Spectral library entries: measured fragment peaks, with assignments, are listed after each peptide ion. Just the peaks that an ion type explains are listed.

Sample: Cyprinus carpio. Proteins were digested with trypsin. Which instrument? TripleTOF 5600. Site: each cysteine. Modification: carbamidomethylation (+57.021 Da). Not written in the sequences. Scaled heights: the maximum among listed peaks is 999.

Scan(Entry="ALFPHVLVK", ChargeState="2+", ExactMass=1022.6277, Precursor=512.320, moz=[120.0807, 129.1037, 147.1105, 185.1305, 235.1183, 237.1330, 298.1992, 346.7201, 359.2656, 420.2640, 595.3895, 692.4445, 778.4529, 839.5162], y=[376, 149, 72, 92, 243, 74, 92, 90, 111, 163, 372, 999, 90, 318], ion=["immonium F", "y1-H2O", "y1", "b2", "int PH", "int HV", "y5^2+", "y6^2+", "y3", "y7^2+", "y5", "y6", "b7", "y7"])
Certainty: 99%

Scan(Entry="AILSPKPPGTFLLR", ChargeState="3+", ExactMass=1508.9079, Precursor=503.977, moz=[157.1345, 175.1176, 185.1279, 226.1529, 298.2136, 401.2939, 402.2484, 450.7655, 514.8168, 548.3595, 563.3470, 654.3914, 706.4159, 803.4833, 882.5221, 883.4865, 900.5290, 1028.6116, 1325.7935], y=[110, 37, 28, 185, 19, 37, 27, 215, 19, 38, 54, 92, 74, 120, 74, 18, 999, 54, 55], ion=["a2", "y1", "b2", "int PK", "b3", "y3", "y7^2+", "y8^2+", "y9^2+", "y4", "y10^2+", "y12-H2O^2+", "y6", "y7", "y8-H2O", "y8-NH3", "y8", "y9", "y12"])
Certainty: 99%

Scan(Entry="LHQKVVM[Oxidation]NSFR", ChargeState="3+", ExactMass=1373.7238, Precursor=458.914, moz=[251.1506, 409.2234, 421.2194, 507.3087, 523.2605, 553.7913, 554.2843, 606.3642, 631.3305, 670.2928, 705.3726, 769.3667, 804.4363, 868.4449, 1124.5940], y=[999, 374, 727, 204, 825, 411, 762, 166, 237, 487, 682, 478, 475, 342, 307], ion=["b2", "y3", "y10^3+", "b4", "y4", "y9-H2O^2+", "y9-NH3^2+", "b5", "y10^2+", "y5", "y6-CH4SO", "y6", "y7-CH4SO", "y7", "y9"])
Certainty: 99%